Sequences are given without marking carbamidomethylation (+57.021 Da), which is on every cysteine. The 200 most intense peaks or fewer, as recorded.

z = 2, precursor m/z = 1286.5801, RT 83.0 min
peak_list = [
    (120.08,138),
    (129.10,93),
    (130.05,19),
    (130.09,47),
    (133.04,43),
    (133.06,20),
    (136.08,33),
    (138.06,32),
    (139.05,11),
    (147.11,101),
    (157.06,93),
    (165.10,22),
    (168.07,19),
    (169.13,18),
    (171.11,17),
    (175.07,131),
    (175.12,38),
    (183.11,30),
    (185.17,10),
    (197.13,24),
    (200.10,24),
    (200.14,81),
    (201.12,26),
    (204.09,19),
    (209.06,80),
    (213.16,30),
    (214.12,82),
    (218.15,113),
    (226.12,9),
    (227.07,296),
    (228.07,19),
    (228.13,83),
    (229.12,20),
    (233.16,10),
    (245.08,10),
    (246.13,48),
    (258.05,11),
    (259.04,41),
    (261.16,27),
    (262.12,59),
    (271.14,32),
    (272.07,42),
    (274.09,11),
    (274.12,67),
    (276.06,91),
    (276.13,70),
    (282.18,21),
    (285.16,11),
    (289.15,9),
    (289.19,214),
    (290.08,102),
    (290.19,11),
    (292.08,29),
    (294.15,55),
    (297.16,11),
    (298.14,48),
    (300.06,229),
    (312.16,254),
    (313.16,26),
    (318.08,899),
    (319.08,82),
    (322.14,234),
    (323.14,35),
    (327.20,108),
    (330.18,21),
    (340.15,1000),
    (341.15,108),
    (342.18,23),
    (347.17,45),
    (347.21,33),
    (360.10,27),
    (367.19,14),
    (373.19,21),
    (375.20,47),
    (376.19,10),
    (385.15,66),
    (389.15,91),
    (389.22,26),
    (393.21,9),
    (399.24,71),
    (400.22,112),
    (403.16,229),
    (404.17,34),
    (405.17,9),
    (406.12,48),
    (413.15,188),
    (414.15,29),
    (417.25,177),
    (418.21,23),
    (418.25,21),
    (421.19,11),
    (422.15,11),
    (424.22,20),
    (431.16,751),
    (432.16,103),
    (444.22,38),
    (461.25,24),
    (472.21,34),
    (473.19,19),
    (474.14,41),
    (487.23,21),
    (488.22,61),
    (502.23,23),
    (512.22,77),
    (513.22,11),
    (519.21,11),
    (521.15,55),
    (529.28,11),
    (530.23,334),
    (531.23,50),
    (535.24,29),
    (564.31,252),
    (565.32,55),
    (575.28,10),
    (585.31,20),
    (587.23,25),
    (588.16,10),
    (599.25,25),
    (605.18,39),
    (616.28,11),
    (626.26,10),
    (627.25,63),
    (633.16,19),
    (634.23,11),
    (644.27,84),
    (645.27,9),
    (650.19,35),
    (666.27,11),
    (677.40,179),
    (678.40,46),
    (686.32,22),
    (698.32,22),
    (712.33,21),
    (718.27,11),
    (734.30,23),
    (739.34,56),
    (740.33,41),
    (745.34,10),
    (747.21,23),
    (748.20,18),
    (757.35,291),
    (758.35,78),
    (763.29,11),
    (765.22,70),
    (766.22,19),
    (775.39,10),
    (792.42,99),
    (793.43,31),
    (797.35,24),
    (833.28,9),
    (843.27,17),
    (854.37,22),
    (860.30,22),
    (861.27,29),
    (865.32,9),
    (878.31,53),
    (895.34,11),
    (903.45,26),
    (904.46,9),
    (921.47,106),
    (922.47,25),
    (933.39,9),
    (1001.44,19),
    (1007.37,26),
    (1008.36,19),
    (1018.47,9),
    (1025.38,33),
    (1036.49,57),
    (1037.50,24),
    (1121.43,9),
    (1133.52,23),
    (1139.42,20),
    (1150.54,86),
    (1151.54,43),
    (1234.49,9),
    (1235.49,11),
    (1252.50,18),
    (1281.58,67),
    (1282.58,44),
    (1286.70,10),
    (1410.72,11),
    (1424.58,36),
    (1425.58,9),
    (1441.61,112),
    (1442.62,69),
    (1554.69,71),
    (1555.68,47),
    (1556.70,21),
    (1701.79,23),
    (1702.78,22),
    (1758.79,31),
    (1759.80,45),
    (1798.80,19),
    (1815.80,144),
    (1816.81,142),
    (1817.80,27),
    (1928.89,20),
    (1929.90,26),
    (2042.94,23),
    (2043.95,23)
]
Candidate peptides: {"(+42.01)-DCIVNIGGFLCMNDEDLFQAAK": "tentative, 55%"}
Precursor neutral mass: 2571.146 Da
Peak assignments:
* 147.11 = y1
* 218.15 = y2
* 289.19 = y3
* 417.25 = y4
* 564.31 = y5
* 677.40 = y6
* 792.42 = y7
* 921.47 = y8
* 1036.49 = y9
* 1150.54 = y10
* 1281.58 = y11
* 1441.61 = y12
* 1554.69 = y13
* 1758.79 = y15
* 1815.80 = y16
* 1928.89 = y17
* 2042.94 = y18
* 318.08 = b2
* 431.16 = b3
* 530.23 = b4
* 644.27 = b5
* 757.35 = b6
* 1018.47 = b9
* 129.10 = y1-H2O
* 130.09 = y1-NH3
* 200.14 = y2-H2O
* 201.12 = y2-NH3
* 399.24 = y4-H2O
* 400.22 = y4-NH3
* 903.45 = y8-H2O
* 1133.52 = y10-NH3
* 1424.58 = y12-NH3
* 300.06 = b2-H2O
* 413.15 = b3-H2O
* 512.22 = b4-H2O
* 626.26 = b5-H2O
* 627.25 = b5-NH3
* 739.34 = b6-H2O
* 740.33 = b6-NH3
* 797.35 = b7-NH3
* 854.37 = b8-NH3
* 1001.44 = b9-NH3
* 130.05 = a1
* 290.08 = a2
* 403.16 = a3
* 502.23 = a4
* 616.28 = a5
* 171.11 = internal IG
* 185.17 = internal IV-CO
* 200.10 = internal QA
* 213.16 = internal IV
* 214.12 = internal VN
* 227.07 = internal DE-H2O
* 228.13 = internal NI
* 229.12 = internal DL
* 233.16 = internal FL-CO
* 245.08 = internal DE
* 246.13 = internal CI-CO
* 261.16 = internal FL
* 262.12 = internal GGF
* 271.14 = internal QAA
* 274.12 = internal CI
* 276.13 = internal FQ
* 285.16 = internal NIG
* 292.08 = internal CM
* 327.20 = internal IVN
* 342.18 = internal NIGG
* 347.17 = internal FQA
* 360.10 = internal DED
* 373.19 = internal CIV
* 375.20 = internal IGGF
* 376.19 = internal DLF
* 389.22 = internal LFQ
* 406.12 = internal CMN
* 418.21 = internal FQAA
* 473.19 = internal DEDL
* 474.14 = internal NDED
* 519.21 = internal LCMN
* 521.15 = internal CMND
* 120.08 = immonium F
* 133.04 = immonium C(cam)
* 228.07 = internal DE-H2O isotope
* 290.19 = y3 isotope
* 319.08 = b2 isotope
* 404.17 = a3 isotope
* 405.17 = a3 2nd isotope
* 414.15 = b3-H2O isotope
* 418.25 = y4 isotope
* 432.16 = b3 isotope
* 513.22 = b4-H2O isotope
* 531.23 = b4 isotope
* 565.32 = y5 isotope
* 645.27 = b5 isotope
* 678.40 = y6 isotope
* 758.35 = b6 isotope
* 793.43 = y7 isotope
* 904.46 = y8-H2O isotope
* 922.47 = y8 isotope
* 1037.50 = y9 isotope
* 1151.54 = y10 isotope
* 1282.58 = y11 isotope
* 1425.58 = y12-NH3 isotope
* 1442.62 = y12 isotope
* 1555.68 = y13 isotope
* 1759.80 = y15 isotope
* 1816.81 = y16 isotope
* 1817.80 = y16 2nd isotope
* 1929.90 = y17 isotope
* 2043.95 = y18 isotope

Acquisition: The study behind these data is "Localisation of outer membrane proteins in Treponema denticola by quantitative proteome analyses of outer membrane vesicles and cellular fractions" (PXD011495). The origin of the sample is Treponema denticola ATCC 35405. The peptides result from digestion with trypsin. Instrument | Q Exactive.